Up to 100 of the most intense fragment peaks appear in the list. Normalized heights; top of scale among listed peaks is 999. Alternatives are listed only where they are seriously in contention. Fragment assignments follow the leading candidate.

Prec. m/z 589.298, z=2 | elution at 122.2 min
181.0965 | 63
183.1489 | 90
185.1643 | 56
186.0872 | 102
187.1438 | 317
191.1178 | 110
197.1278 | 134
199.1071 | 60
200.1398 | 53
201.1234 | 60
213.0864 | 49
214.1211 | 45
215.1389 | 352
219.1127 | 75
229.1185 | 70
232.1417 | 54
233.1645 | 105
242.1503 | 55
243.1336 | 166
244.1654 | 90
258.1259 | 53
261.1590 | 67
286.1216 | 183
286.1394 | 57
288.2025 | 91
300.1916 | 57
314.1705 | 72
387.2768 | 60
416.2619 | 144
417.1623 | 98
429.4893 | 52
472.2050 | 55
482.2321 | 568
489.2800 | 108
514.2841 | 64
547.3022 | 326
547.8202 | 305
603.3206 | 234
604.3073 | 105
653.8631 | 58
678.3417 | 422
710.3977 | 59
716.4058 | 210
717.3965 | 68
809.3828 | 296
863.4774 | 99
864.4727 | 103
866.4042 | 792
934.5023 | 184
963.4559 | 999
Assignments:
y9: 963.4559
y8: 866.4042
y9++: 482.2321
y6: 678.3417
b2: 215.1389
y5: 547.3022
a2: 187.1438
y7: 809.3828
int PGM: 286.1216
y4: 416.2619
b2-H2O: 197.1278
int PGMM: 417.1623
y2: 288.2025
int TP-H2O: 181.0965
int TP: 199.1071
int GAL: 242.1503
Best candidate: ITPGMMMGALR
ID confidence: firm
PTMs: none
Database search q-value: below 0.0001
Protein match: Dihydroxy-acid dehydratase (ilvD, Q8KER4)
Protein positions: 124-134
Observed mass: 1176.581 Da
Residues whose order the peaks leave open: I1-T2, G8-A9, L10-R11

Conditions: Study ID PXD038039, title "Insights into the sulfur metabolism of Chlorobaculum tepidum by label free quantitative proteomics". Sample organism: Chlorobaculum tepidum TLS. Experimental condition: material: whole cell lysate; time: 20 hours post incubation. The digestion used trypsin. Peptides were fragmented with HCD.